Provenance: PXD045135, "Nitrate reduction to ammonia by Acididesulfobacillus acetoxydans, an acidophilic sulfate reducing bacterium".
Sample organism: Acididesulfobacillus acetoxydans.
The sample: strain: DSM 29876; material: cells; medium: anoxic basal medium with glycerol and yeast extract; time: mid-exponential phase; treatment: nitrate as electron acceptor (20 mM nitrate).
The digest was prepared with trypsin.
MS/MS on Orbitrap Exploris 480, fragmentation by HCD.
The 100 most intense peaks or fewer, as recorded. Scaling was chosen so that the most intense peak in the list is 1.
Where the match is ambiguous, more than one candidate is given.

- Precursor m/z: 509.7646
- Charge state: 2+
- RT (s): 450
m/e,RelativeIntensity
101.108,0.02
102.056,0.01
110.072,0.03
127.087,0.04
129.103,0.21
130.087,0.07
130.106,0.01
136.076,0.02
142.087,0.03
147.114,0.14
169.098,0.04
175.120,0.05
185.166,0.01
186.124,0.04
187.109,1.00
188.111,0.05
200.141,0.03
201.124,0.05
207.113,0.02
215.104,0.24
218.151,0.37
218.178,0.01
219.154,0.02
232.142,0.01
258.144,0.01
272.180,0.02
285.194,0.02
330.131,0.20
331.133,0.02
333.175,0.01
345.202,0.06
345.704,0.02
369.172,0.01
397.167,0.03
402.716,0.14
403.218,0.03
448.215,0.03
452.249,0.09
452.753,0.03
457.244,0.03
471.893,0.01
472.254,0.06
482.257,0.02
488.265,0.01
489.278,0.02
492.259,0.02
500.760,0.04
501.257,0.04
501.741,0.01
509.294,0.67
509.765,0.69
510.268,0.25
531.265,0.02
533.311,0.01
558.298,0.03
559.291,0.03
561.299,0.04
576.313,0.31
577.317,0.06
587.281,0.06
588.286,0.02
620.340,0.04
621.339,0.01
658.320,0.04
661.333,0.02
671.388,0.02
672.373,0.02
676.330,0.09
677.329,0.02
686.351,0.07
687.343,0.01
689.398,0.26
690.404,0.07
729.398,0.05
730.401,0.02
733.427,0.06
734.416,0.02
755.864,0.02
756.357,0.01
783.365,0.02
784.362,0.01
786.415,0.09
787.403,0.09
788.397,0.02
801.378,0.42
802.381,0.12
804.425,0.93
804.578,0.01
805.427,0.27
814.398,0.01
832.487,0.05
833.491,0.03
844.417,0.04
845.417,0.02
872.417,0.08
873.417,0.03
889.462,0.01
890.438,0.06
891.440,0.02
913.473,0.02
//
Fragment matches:
- 101.108: immonium K
- 129.103: y1-H2O
- 130.087: y1-NH3
- 130.106: y1-H2O M+1
- 147.114: y1
- 187.109: a2
- 188.111: a2 M+1
- 200.141: y2-H2O
- 201.124: y2-NH3
- 215.104: b2
- 218.151: y2
- 219.154: y2 M+1
- 330.131: b3
- 331.133: b3 M+1
- 333.175: y3
- 345.202: y6++
- 345.704: y6++ M+1
- 402.716: y7++
- 403.218: y7++ M+1
- 452.249: y8++
- 452.753: y8++ M+1
- 472.254: y4-NH3
- 489.278: y4
- 500.760: parent-H2O++
- 509.765: parent++
- 510.268: parent++ M+1
- 558.298: y5-H2O
- 559.291: y5-NH3
- 576.313: y5
- 577.317: y5 M+1
- 671.388: y6-H2O
- 672.373: y6-NH3
- 686.351: b6
- 689.398: y6
- 690.404: y6 M+1
- 783.365: b7-H2O
- 784.362: b7-H2O M+1
- 786.415: y7-H2O
- 787.403: y7-NH3
- 801.378: b7
- 802.381: b7 M+1
- 804.425: y7
- 805.427: y7 M+1
- 844.417: a8
- 845.417: a8 M+1
- 872.417: b8
- 873.417: b8 M+1
Proposed sequence: DVDISRDAK (confidence 0.99)
Molecular formula: C41H71N13O17; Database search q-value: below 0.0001; Organism: Acididesulfobacillus acetoxydans